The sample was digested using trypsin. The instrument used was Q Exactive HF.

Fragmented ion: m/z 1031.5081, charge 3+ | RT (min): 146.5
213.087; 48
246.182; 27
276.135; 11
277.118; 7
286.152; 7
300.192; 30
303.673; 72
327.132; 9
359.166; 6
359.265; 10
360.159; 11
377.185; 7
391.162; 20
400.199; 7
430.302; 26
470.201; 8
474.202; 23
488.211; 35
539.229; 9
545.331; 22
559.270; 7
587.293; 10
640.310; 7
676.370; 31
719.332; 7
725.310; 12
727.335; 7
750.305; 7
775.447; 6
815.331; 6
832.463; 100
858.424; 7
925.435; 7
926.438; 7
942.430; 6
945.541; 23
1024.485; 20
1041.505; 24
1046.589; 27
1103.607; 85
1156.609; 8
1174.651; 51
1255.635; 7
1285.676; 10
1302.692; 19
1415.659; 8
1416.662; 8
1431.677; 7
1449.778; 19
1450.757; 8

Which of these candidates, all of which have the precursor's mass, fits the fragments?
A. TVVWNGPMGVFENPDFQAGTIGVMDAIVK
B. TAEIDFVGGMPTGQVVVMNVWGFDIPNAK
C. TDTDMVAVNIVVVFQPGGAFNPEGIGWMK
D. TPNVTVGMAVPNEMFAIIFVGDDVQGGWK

The answer is A. The counts of b and y ions that match are 16 for A, 0 for B, 0 for C and 0 for D.

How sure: secure
What each peak is: int. PD (213.087); y(2) (246.182); int. FQ (276.135); int. FE (277.118); int. VW (286.152); b(3) (300.192); int. NPD (327.132); y(3) (359.265); int. PDF (360.159); int. FEN (391.162); int. VWN (400.199); y(4) (430.302); int. NPDF (474.202); int. FENP (488.211); y(5) (545.331); b(6)-NH3 (640.310); y(6) (676.370); y(7) (775.447); y(8) (832.463); b(9)-NH3 (925.435); b(9)-NH3 M+1 (926.438); y(9) (945.541); b(10)-NH3 (1024.485); b(10) (1041.505); y(10) (1046.589); y(11) (1103.607); y(12) (1174.651); y(13)-NH3 (1285.676); y(13) (1302.692); b(13) (1431.677); y(14) (1449.778)